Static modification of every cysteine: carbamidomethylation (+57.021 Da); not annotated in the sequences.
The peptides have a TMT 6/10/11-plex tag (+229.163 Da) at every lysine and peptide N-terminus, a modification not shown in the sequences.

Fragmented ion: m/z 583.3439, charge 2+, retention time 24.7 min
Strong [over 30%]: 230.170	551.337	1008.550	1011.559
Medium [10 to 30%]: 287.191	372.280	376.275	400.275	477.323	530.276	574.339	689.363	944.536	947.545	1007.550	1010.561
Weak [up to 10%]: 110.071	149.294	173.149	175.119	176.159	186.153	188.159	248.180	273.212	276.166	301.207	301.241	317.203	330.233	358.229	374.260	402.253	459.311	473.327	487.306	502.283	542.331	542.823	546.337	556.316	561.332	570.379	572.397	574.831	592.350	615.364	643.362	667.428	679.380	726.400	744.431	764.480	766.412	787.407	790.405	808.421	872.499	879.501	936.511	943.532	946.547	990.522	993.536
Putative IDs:
1) GLSSDTK (prob. 0.90)
Modifications: only the fixed ones | Calculated monoisotopic mass: 1164.6756 Da | Mass error: -2.0 ppm | Bonds covered: 6 of 6 | Stretches of unproven order: none
Peak identities:
230.170	tag ion
287.191	b_1
372.280	a_2
376.275	y_1
400.275	b_2
459.311	a_3
477.323	y_2
487.306	b_3
574.339	b_4
574.831	precursor-NH3^2+
592.350	y_3
679.380	y_4
689.363	b_5
766.412	y_5
790.405	b_6
879.501	y_6

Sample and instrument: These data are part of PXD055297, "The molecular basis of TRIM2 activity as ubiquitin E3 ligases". Species in the dataset: Homo sapiens and Mus musculus. Recorded for this sample: method: TMT isobaric labelling, high pH reversed-phase fractionation, nanoLC-MS/MS DDA; fraction: fraction 11. The enzyme used for digestion was trypsin. Acquired with HCD fragmentation.